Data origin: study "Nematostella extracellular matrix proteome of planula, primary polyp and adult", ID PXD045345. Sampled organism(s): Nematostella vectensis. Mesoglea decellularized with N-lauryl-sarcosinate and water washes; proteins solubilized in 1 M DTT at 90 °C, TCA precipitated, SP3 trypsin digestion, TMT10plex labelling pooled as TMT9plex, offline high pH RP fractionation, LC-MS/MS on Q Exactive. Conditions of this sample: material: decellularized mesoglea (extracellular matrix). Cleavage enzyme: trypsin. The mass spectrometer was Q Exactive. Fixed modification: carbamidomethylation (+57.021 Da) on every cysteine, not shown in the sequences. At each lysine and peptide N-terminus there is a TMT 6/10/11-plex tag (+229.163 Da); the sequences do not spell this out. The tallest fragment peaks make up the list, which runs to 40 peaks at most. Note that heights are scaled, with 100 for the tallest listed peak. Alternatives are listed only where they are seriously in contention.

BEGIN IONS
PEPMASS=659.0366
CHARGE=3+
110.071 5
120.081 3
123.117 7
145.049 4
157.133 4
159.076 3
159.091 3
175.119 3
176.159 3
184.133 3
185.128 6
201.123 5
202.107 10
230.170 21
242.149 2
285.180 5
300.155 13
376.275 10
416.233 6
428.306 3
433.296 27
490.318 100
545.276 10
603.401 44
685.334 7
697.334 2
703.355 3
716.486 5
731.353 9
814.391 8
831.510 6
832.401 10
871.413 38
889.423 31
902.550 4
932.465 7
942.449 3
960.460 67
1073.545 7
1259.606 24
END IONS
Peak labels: 376.275 y1 +K | 433.296 y2 +G | 490.318 y3 +G | 603.401 y4 +L | 716.486 y5 +I | 831.510 y6 +D | 902.550 y7 +A | 416.233 b2 +AD | 545.276 b3 +E | 731.353 b4 +W | 832.401 b5 +T | 889.423 b6 +G | 960.460 b7 +A | 1073.545 b8 +I | 1259.606 b10 +AD | 814.391 b5-18 | 871.413 b6-18 | 942.449 b7-18 | 703.355 a4 | 932.465 a7 | 157.133 int. AI-28 | 159.076 int. TG | 185.128 int. AI | 242.149 int. GAI | 300.155 int. IAD | 159.091 W immonium | 230.170 intact tag
What it could be:
#1 ADEWTGAIADILGGK - 0.99
Modifications: only the fixed ones
Precursor mass error: +2.6 ppm
Protein match: Alanine--tRNA ligase (NEMVEDRAFT_v1g189992, A7SHU9)
Residues: 912-926
Organism: Nematostella vectensis
Order not fixed by the main ion series: A1-D2